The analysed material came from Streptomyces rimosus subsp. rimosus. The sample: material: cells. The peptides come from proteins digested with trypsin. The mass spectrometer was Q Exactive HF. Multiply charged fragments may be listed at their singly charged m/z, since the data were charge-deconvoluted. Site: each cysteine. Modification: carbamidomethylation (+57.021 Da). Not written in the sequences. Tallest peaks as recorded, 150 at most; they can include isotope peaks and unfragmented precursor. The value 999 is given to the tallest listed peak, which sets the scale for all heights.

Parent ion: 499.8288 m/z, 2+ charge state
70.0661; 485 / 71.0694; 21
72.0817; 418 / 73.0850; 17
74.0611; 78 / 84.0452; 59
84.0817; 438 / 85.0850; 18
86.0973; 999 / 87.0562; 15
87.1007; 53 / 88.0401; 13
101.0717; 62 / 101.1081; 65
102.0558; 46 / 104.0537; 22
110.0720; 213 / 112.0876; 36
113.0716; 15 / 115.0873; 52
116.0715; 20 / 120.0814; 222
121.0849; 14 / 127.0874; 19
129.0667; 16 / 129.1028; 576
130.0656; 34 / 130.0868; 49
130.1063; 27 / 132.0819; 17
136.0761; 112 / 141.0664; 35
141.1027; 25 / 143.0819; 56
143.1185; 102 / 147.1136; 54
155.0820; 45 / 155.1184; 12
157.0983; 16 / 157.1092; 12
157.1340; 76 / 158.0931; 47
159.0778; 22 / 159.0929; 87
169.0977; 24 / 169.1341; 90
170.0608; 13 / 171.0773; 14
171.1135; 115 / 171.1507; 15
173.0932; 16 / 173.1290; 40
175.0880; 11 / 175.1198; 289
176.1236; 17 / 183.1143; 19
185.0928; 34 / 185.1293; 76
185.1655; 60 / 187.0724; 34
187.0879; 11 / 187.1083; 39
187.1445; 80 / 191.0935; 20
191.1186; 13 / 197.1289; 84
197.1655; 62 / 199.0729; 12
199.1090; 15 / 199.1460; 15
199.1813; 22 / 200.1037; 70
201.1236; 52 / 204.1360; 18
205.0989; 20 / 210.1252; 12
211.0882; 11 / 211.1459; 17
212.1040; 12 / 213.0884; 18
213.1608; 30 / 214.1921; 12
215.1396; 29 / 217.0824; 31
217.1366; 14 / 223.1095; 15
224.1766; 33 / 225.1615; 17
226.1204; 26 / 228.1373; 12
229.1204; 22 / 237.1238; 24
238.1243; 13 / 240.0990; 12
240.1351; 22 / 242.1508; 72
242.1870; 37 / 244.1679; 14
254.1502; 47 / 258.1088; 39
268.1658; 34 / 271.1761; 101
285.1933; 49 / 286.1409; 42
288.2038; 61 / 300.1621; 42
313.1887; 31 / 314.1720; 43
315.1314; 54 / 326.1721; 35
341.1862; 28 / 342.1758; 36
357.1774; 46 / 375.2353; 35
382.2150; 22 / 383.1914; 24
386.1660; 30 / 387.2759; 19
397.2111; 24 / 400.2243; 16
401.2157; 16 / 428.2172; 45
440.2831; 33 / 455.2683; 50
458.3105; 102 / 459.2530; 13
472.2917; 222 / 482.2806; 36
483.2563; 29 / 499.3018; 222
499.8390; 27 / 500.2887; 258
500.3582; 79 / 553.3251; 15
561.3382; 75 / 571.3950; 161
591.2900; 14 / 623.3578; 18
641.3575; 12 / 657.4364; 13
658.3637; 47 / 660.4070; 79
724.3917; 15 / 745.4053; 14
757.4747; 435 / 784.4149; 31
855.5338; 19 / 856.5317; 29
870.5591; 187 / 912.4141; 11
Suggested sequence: KLWLAVLR
P(correct): 99%
Other contenders: -
Modifications: none | Chemical formula: C49H83N13O9 | Calculated monoisotopic mass: 997.6437 Da | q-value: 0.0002 | Precursor neutral mass: 997.643 Da
Annotated peaks:
V immonium 72.0817
V immonium isotope 73.0850
K-NH3 immonium 84.0817
K-NH3 immonium isotope 85.0850
L/I immonium 86.0973
L/I immonium isotope 87.1007
a1+ 101.1081
R-NH3 immonium 112.0876
y1-H2O+ 157.1092
y1-NH3+ 158.0931
W immonium 159.0929
y1+ 175.1198
y1+ isotope 176.1236
a2+ 214.1921
b2-H2O+ 224.1766
b2-NH3+ 225.1615
b2+ 242.1870
b4++ 271.1761
y2+ 288.2038
y3+ 387.2759
y4+ 458.3105
y5+ 571.3950
y6+ 757.4747
y7+ 870.5591